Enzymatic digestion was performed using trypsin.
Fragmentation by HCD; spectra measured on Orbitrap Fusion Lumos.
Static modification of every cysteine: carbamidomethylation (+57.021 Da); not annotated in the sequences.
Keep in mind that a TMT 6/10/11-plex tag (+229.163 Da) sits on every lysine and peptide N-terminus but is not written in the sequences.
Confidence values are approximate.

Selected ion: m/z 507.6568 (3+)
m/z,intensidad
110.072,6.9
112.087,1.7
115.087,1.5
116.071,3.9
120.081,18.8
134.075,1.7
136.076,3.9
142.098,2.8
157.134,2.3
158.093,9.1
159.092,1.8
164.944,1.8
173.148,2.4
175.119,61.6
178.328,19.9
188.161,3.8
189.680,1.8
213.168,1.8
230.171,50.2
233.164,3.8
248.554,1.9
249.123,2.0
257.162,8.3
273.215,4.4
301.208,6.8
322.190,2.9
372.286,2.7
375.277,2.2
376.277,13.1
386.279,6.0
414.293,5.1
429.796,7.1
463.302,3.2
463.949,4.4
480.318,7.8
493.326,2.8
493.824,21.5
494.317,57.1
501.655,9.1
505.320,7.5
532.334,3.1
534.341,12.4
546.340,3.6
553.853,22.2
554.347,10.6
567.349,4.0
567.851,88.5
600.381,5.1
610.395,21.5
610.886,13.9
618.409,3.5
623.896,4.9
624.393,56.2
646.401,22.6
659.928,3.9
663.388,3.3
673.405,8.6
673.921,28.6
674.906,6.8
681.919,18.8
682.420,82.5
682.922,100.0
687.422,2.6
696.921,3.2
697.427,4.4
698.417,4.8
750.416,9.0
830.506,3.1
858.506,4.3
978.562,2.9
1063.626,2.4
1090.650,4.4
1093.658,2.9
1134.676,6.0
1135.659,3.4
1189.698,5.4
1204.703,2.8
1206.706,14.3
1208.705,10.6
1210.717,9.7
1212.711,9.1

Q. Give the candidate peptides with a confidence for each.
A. {"ALKSEFLVR": "99%"}

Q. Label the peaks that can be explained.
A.
112.087,imm R-NH3
120.081,imm F
158.093,y1-NH3
175.119,y1
230.171,whole tag
257.162,y2-NH3
273.215,a1
301.208,b1
386.279,b3 2+
414.293,b2
429.796,b4 2+
494.317,b5 2+
501.655,precursor-H2O 3+
534.341,y4
554.347,y7 2+
567.851,b6 2+
610.886,y8 2+
624.393,b7 2+
663.388,y5
673.921,b8 2+
687.422,internal LKSE
750.416,y6
1090.650,y7-NH3

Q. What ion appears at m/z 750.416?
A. m/z 750.416, ion y6, the last 6 residues (SEFLVR), charge 1+.

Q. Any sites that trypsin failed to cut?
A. Total missed: 1 (after K3).